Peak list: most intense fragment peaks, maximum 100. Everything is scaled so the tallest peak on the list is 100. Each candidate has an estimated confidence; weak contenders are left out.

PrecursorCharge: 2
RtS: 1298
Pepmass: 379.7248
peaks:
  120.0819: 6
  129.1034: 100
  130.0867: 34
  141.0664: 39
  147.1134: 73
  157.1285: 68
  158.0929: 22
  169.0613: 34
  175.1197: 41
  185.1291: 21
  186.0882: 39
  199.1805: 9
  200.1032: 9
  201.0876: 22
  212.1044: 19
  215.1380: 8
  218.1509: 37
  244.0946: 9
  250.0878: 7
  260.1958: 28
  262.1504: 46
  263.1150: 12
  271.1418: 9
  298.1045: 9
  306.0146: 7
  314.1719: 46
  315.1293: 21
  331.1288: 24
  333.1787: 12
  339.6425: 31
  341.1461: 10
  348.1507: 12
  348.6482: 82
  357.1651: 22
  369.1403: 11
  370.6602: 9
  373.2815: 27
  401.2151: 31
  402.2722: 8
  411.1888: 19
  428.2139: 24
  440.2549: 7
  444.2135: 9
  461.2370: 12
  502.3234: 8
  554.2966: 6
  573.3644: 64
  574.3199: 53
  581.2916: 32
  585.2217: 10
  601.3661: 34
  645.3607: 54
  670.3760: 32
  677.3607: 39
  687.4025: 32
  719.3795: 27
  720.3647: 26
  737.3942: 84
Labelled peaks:
129.1034	y1-H2O
130.0867	y1-NH3
147.1134	y1
158.0929	a2
169.0613	b2-NH3
186.0882	b2
260.1958	y2
314.1719	int AEL
315.1293	int NAE
369.1403	b4-NH3
373.2815	y3
428.2139	int NAEL
502.3234	y4
573.3644	y5
670.3760	y6-NH3
687.4025	y6
Proposed peptide: ANAELIK
Estimated confidence: confident
Could also be: none
PTMs: none
Share of listed intensity explained: 37%
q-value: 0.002
From protein: Leu/Ile/Val-binding protein homolog 1 (BruAb1_1767, Q57B99)
Organism: Brucella abortus
Order taken from the database: none

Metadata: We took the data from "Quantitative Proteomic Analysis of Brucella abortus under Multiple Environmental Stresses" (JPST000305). Species of origin: Brucella abortus. Sample details: strain: 104-M; material: cells. Proteins were proteolysed with trypsin. The mass spectrometer used for acquisition was Q Exactive.